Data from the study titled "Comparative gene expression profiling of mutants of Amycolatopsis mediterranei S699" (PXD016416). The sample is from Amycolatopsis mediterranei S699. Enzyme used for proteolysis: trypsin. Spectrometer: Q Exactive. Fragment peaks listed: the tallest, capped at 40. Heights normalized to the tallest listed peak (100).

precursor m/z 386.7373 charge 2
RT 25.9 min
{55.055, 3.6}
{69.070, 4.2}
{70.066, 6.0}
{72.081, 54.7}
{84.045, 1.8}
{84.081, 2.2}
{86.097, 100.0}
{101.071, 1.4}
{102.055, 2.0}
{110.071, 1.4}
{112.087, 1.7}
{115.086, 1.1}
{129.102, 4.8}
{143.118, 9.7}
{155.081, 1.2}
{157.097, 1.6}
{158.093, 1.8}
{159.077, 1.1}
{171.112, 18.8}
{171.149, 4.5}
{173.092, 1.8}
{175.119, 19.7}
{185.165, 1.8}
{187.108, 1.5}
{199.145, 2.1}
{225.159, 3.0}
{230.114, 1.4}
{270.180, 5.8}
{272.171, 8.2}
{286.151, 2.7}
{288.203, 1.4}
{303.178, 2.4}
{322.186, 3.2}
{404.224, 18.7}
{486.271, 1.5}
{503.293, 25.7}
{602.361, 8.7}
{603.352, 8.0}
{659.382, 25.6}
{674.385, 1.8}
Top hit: IGVVTQR (99%)
Modified residues: none
Chemical formula: C33H61N11O10
Monoisotopic mass: 771.4603 Da
Error: -0.3 ppm
Explained intensity: 85%
Bonds covered: 6 of 6
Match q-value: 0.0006
From protein: TrkA domain-containing protein (RAM_30780, A0A9R0P1Q1)
Residues: 25-31
Neutral mass: 771.460 Da
Labelled peaks: Imm-V 72.081; Imm-Q-NH3 84.045; Imm-L/I 86.097; Imm-Q 101.071; Imm-R-NH3 112.087; internal-GV-CO 129.102; a2 143.118; internal-GV 157.097; y1-NH3 158.093; b2 171.112; internal-VV-CO 171.149; y1 175.119; internal-VV 199.145; internal-TQ 230.114; b3 270.180; y2-NH3 286.151; y2 303.178; y3 404.224; y4-NH3 486.271; y4 503.293; y5 602.361; y6 659.382